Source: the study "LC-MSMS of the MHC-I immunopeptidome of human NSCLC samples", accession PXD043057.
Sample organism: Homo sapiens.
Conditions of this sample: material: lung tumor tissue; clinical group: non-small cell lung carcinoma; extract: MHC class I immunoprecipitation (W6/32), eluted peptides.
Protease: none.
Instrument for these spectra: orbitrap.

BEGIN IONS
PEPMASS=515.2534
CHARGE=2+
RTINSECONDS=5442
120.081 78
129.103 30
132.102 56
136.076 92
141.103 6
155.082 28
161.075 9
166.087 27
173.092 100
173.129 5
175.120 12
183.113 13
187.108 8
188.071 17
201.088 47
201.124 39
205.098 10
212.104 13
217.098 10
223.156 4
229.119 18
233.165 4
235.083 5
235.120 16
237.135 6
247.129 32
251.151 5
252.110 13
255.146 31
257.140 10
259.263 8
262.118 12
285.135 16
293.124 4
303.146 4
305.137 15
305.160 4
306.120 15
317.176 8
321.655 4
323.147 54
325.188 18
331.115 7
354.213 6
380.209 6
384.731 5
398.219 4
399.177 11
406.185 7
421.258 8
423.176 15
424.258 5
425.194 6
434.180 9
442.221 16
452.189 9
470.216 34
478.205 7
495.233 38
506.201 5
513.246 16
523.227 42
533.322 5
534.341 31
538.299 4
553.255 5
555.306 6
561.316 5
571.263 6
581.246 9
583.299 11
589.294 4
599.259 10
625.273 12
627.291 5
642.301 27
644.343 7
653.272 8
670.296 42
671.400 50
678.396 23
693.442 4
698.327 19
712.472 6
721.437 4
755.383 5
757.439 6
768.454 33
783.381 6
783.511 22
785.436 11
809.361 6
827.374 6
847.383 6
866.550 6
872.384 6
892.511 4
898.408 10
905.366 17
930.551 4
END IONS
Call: AEANHFIDL (0.99)
Elemental formula: C46H68N12O15
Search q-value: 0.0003
Source protein: UDP-N-acetylglucosamine--peptide N-acetylglucosaminyltransferase 110 kDa subunit (OGT, O15294)
Species: Homo sapiens
Neutral mass: 1028.492 Da
Order not fixed by the main ion series: A1-E2, A3-N4
Identified fragments: {"132.102": "y1", "247.129": "y2", "644.343": "y5", "201.088": "b2", "523.227": "b5", "262.118": "b5^2", "670.296": "b6", "783.381": "b7", "898.408": "b8", "229.119": "y2-18", "506.201": "b5-17", "653.272": "b6-17", "173.092": "a2", "495.233": "a5", "642.301": "a6", "755.383": "a7", "323.147": "int. ANH", "398.219": "int. HFI", "399.177": "int. NHF", "452.189": "int. EANH", "470.216": "int. ANHF", "513.246": "int. HFID", "120.081": "immonium F"}
Probably mixed in: VM[Oxidation]APRTLLL, 2+, precursor 515.31. Ions: y6 712.472, y7 783.511, b7 785.436, y8 930.551